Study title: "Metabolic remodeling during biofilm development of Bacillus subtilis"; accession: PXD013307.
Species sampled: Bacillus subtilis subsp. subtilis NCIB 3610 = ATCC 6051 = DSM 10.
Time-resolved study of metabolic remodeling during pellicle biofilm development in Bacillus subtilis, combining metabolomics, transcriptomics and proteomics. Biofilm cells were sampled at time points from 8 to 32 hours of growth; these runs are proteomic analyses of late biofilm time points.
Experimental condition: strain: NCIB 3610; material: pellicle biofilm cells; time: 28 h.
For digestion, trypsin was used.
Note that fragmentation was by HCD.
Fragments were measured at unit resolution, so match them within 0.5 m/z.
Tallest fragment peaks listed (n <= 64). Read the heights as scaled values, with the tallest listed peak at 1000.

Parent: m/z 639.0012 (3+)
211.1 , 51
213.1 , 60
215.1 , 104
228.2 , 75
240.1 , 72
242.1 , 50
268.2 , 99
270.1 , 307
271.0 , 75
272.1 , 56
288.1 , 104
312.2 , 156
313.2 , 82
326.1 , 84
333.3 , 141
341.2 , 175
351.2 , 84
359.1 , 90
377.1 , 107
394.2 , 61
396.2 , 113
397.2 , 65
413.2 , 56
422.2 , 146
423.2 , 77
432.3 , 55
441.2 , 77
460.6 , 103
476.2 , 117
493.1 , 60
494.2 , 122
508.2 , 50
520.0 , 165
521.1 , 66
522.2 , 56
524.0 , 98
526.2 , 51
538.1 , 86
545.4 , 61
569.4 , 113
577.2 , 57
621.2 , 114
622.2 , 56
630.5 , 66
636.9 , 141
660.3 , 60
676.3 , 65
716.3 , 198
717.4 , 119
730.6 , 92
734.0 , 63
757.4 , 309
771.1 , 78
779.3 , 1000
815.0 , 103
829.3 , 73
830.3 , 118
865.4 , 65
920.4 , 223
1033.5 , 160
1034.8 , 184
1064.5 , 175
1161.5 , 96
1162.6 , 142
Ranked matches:
- SVTAPGIQQGFIFQEHR | 99%
Modifications: none | Precursor error: +3.6 ppm | Matched intensity: 37% | Taxon: Bacillus subtilis | Stretches of unproven order: S1-T3, G6-Q8, G10-F11, H16-R17
Fragment matches: b3-H2O (270.1); b3 (288.1); y2 (312.2); b4-H2O (341.2); b4 (359.1); y3 (441.2); y4 (569.4); y5 (716.3); y5 M+1 (717.4); y12^2 (730.6); y13^2 (779.3); y6 (829.3); y8 (1033.5); y9 (1161.5)